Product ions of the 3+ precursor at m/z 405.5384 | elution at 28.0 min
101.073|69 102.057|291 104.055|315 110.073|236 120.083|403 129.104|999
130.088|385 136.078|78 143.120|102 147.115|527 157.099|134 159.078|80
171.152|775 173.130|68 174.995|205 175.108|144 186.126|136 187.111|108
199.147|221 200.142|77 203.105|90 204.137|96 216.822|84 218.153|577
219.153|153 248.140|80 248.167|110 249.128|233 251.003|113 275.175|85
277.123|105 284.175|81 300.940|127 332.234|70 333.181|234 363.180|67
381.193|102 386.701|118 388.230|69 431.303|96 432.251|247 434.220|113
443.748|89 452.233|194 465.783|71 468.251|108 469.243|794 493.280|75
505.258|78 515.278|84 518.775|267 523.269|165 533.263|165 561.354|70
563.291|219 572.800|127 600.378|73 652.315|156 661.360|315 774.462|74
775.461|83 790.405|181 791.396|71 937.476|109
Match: AAHTAAEMVDAK
Est. probability: 99%
Calculated monoisotopic mass: 1213.5761 Da
Share of listed intensity explained: 42%
Protein match: Ribosomal RNA small subunit methyltransferase G (rsmG, A0A1D2KFJ5)
Location: 174-185
Organism: Brochothrix thermosphacta
Residues whose order the peaks leave open: A1-T4
Matched peaks:
102.06  Imm-E
104.06  Imm-M
110.07  Imm-H
129.10  y(1)-H2O
130.09  y(1)-NH3
147.12  y(1)
200.14  y(2)-H2O
218.15  y(2)
333.18  y(3)
363.18  b(4)-H2O
381.19  b(4)
432.25  y(4)
434.22  b(5)-H2O
452.23  b(5)
505.26  b(6)-H2O
523.27  b(6)
563.29  y(5)
652.32  b(7)

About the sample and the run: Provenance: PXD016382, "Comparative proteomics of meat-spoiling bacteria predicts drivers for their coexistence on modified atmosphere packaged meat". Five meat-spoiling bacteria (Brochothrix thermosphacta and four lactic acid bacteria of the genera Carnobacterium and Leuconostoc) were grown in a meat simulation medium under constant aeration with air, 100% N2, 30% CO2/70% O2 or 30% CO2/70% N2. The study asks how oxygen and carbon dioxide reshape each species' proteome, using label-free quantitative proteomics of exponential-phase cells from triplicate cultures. Experimental condition: material: bacterial cells; medium: meat simulation medium; time: exponential growth phase. The peptides come from proteins digested with trypsin. Setup: Q Exactive HF-X, HCD.